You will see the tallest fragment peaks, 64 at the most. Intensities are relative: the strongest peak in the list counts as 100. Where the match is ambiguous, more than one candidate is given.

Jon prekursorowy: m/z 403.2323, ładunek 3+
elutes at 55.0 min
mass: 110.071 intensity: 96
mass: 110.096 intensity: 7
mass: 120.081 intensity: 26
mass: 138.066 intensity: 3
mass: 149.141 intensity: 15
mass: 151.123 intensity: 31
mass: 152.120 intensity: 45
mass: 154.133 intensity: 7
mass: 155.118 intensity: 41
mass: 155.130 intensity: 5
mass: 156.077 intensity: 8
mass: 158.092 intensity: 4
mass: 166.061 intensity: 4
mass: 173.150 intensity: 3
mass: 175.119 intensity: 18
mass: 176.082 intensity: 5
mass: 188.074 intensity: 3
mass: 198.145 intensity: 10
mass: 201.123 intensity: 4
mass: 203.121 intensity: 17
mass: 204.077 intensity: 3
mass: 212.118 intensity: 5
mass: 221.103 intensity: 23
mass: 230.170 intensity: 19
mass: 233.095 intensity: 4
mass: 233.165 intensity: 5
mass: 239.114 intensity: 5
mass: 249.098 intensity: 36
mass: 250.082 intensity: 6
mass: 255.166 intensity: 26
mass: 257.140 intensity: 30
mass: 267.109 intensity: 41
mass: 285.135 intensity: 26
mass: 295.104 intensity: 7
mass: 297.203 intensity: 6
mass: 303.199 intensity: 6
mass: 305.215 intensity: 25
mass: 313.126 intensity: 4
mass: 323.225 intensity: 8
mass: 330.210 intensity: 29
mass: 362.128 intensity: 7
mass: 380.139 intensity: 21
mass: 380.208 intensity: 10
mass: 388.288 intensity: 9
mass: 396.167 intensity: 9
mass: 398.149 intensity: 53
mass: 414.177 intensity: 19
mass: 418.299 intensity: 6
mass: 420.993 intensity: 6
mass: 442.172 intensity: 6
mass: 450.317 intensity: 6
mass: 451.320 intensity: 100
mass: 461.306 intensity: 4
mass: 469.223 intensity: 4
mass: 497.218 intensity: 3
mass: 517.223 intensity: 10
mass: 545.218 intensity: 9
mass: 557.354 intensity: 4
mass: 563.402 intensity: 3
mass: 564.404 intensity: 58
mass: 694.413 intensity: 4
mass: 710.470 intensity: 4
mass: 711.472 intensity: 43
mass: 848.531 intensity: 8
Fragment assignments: 451.320 is y1; 564.404 is y2; 711.472 is y3; 848.531 is y4; 497.218 is b4; 203.121 is a2; 469.223 is a4; 380.139 is int MEH-18; 396.167 is int EHF-18; 398.149 is int MEH; 414.177 is int EHF; 545.218 is int MEHF; 110.071 is Imm-H; 120.081 is Imm-F; 305.215 is cleaved tag
Sequence: VMEHFIK[TMTpro], high
Mods: a TMTpro tag on K7 | Molecular formula: C50[13C]7H91N11[15N]2O13S | Theoretical neutral mass: 1206.6756 Da | Precursor error: -0.4 ppm | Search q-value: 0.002 | From protein: Endoplasmic reticulum chaperone BiP (Hspa5, P20029) | Residues: 263-269 | Taxon: Mus musculus | Observed mass: 1206.675 Da | Order not fixed by the main ion series: V1-E3

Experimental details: Taxon: Mus musculus. Experimental condition: material: chondrocytes; extract: total protein (unenriched); fraction: 06. Enzymatic digestion was performed using trypsin. Data were collected on Orbitrap Fusion Lumos.